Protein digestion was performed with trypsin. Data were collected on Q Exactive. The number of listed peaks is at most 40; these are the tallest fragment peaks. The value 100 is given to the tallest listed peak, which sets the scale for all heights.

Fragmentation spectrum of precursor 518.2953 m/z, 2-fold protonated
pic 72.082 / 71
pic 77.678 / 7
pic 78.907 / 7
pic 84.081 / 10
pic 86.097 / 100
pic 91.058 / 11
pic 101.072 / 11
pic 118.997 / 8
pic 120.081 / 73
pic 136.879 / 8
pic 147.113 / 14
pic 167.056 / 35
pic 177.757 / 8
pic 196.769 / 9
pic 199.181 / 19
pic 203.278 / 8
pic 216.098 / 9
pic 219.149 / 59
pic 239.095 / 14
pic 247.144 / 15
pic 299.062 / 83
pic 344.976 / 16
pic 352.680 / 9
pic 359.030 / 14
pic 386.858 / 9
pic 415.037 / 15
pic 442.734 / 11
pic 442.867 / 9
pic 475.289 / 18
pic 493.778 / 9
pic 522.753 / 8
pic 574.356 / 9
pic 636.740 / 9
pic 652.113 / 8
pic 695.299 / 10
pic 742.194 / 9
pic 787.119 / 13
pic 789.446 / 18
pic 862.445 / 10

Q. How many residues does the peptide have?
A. A total of 9 residues.

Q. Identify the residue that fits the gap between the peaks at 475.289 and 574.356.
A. The residue matching the gap of 99.067 is valine (V), residue mass 99.068.

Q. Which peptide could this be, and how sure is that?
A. VFSQVTVQK (confidence 98%)

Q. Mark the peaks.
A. 72.082 -> immonium V, 84.081 -> immonium K-NH3, 101.072 -> immonium Q, 120.081 -> immonium F, 147.113 -> y1, 219.149 -> a2, 247.144 -> b2, 475.289 -> y4, 574.356 -> y5, 789.446 -> y7